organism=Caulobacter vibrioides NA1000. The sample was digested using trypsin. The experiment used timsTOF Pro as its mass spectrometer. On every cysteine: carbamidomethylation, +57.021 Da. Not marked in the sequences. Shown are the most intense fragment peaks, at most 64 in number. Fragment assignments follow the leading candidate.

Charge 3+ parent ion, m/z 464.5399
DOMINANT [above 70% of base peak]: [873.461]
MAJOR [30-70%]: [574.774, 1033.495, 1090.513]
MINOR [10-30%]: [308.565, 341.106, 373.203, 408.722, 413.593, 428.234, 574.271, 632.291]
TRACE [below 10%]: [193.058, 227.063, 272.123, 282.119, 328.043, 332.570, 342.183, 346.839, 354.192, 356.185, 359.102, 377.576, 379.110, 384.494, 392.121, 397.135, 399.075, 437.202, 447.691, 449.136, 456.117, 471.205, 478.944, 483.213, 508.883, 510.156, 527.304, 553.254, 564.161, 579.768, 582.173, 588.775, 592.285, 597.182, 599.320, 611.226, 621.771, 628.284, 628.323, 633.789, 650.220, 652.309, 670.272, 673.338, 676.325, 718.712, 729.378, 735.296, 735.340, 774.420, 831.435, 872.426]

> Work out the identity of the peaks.
y6++ 373.203; y7++ 408.722; y8 873.461; y9 1033.495; y10 1090.513; y11++ 574.271; y3-NH3 428.234; y4-NH3 527.304; b2-H2O 227.063; b4-H2O 341.106; y11++ isotope 574.774

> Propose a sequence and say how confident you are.
EDGGCGASNVNRR
Reliability: 99%
Other candidates: none

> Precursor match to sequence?
Compared with the calculated m/z (464.5409), the error amounts to -2.1 ppm.

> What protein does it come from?
Outer membrane protein (CCNA_03669, A0A0H3CC64), residues 73 to 85.

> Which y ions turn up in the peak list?
y6, y7, y8, y9, y10 and y11.

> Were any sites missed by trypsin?
Total missed: 1 (after R12).